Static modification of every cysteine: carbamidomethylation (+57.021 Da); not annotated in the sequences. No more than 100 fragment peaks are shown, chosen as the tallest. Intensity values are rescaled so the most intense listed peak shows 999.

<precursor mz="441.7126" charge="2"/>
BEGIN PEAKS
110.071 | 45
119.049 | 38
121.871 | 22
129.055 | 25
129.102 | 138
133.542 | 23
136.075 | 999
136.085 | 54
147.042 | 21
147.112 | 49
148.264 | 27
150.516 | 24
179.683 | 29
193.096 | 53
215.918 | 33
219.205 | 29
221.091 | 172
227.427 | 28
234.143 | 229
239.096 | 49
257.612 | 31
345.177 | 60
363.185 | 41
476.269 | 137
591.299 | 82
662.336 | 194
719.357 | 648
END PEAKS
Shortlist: {"YGADIESK": "almost certain"}
Modified residues: none | Mass error: -2.7 ppm | Measured neutral mass: 881.411 Da
Peak identities: 147.11 is y1; 234.14 is y2; 363.19 is y3; 476.27 is y4; 591.30 is y5; 662.34 is y6; 719.36 is y7; 221.09 is b2; 129.10 is y1-18; 345.18 is y3-18; 193.10 is a2; 136.08 is imm(Y)

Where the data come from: Organism of origin: Homo sapiens. The technique used to fragment the peptides was HCD.